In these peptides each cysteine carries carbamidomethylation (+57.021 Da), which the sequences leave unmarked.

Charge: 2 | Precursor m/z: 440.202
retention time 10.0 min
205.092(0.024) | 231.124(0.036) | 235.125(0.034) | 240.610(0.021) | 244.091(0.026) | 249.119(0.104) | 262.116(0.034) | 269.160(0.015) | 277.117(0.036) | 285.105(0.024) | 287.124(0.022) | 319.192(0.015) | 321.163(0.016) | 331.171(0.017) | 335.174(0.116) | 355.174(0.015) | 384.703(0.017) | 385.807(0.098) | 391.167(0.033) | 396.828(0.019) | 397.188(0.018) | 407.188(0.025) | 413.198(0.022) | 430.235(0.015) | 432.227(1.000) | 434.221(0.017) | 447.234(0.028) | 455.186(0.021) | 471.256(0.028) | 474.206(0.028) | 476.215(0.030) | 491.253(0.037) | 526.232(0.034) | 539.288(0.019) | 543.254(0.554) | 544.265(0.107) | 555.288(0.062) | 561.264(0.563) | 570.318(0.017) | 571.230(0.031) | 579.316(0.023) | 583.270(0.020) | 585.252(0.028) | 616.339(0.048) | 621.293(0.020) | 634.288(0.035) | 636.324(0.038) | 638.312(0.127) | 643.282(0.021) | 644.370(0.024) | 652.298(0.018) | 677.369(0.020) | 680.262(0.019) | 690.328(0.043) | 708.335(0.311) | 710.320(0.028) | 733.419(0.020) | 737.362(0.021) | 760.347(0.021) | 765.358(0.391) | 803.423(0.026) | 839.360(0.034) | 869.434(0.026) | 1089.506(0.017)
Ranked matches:
* GGGFEPGMK: 99%
Modifications: none | Elemental formula: C38H58N10O12S | Explained intensity: 64% | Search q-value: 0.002 | Termini: one end was not made by the enzyme | Order taken from the database: G7-K9
Identified fragments: 262.116 -> int(GGF) | 277.117 -> int(FE) | 335.174 -> y3 | 432.227 -> y4 | 543.254 -> y5-H2O | 561.264 -> y5 | 690.328 -> y6-H2O | 708.335 -> y6 | 765.358 -> y7

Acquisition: Proteolysis was carried out with trypsin. Mass spectrometer: timsTOF Pro.